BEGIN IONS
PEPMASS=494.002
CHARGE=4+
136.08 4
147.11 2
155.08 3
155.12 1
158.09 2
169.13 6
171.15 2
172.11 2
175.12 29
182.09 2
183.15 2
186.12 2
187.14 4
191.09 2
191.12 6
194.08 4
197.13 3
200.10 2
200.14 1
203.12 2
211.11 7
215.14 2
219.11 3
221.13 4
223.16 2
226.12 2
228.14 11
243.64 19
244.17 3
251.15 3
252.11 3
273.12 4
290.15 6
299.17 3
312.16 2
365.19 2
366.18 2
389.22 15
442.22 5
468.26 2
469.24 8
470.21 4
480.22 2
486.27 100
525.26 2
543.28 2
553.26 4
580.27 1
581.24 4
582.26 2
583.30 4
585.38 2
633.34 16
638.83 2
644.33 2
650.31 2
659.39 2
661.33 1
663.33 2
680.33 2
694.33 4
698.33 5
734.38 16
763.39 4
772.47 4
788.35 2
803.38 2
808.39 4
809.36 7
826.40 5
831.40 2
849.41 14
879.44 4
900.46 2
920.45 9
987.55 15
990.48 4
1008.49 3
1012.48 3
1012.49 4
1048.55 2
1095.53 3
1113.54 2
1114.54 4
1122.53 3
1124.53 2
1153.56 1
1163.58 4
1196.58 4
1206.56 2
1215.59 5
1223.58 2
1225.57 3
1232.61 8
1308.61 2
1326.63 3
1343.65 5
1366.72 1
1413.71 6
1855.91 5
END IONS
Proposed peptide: VQAFNHLDKADTFPVDR
Probability correct: 0.99
Other candidates: none close
Modified residues: none; Calculated monoisotopic mass: 1971.9803 Da; Bonds covered: 14 of 16; Source protein: Cysteine protease YraA (yraA1, A0ABY3YVX8); Taxon: Streptomyces rimosus; Observed mass: 1971.979 Da; Order not shown by the fragments: V1-Q2, F4-N5
Identified fragments: 486.27 is y4 | 175.12 is y1 | 243.64 is y4 2+ | 734.38 is y6 | 633.34 is y5 | 389.22 is y3 | 849.41 is y7 | 228.14 is b2 | 920.45 is y8 | 469.24 is y4-NH3 | 211.11 is b2-NH3 | 191.12 is int AF-CO | 169.13 is int PV-CO | 290.15 is y2 | 1413.71 is y12 | 1855.91 is y16-H2O | 273.12 is y2-NH3 | 470.21 is int AFNH | 1163.58 is y10 | 197.13 is int PV | 219.11 is int AF | 252.11 is int NH | 251.15 is int HL | 299.17 is b3 | 312.16 is int PVD | 158.09 is y1-NH3 | 172.11 is int QA-CO | 223.16 is int HL-CO | 366.18 is int HLD | 200.10 is int QA | 365.19 is int NHL | 480.22 is int NHLD | 831.40 is y7-H2O | 468.26 is y4-H2O | 638.83 is y11 2+ | 1048.55 is y9 | 200.14 is a2

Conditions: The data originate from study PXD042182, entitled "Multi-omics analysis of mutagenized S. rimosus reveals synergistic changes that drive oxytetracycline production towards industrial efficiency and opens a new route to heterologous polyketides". Sample: Streptomyces rimosus subsp. rimosus. The sample: material: cells. Proteolysis was carried out with trypsin. What were the spectra measured on? Q Exactive HF. Where isotope peaks gave a fragment's charge, it was converted to its singly charged m/z.